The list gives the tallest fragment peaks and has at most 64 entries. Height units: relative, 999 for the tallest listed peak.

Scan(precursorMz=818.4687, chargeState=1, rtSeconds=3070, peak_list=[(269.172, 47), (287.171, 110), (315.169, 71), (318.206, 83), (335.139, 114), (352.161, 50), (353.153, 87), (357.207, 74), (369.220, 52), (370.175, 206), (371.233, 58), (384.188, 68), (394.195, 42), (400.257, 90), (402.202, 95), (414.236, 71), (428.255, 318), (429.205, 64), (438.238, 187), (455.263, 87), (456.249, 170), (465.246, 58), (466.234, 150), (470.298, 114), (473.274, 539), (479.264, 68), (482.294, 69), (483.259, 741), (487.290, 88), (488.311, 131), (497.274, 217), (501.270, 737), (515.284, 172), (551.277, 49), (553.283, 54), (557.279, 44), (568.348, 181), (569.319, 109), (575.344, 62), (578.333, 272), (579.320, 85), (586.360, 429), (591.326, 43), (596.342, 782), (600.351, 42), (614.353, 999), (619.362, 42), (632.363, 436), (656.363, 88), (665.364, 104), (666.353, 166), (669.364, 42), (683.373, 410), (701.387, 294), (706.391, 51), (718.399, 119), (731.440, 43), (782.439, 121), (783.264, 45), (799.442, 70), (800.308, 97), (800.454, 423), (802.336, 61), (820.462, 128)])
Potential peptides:
1. SVGSGLLSV - 85%
2. SGEKVISV - 10%
The fragments do not clearly separate these candidates.
Theoretical neutral mass: 817.4545 Da
Mass error: +8.4 ppm
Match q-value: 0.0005
Source protein: Keratinocyte-associated protein 3 (KRTCAP3, Q53RY4)
Residues: 65-73
Taxon: Homo sapiens
Neutral mass: 817.461 Da
Order not shown by the fragments: G5-L6
Fragment matches (first sequence): internal GSGL (315.169), y(3) (318.206), b(5)-H2O (370.175), internal SGLL (371.233), y(5)-H2O (470.298), a(6) (473.274), b(6)-H2O (483.259), y(5) (488.311), b(6) (501.270), y(6) (575.344), a(7) (586.360), b(7)-H2O (596.342), b(7) (614.353), y(7) (632.363), b(8)-H2O (683.373), b(8) (701.387), y(8) (731.440), precursor-H2O (800.454)

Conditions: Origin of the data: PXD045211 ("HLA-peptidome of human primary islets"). The sample was obtained from Homo sapiens. Recorded for this sample: material: pancreatic islets; clinical group: non-diabetic donor; treatment: none (untreated); extract: HLA class I-bound peptides (W6/32 immunoprecipitation). Peptides analyzed as is, no protease digest. Acquired on timsTOF SCP.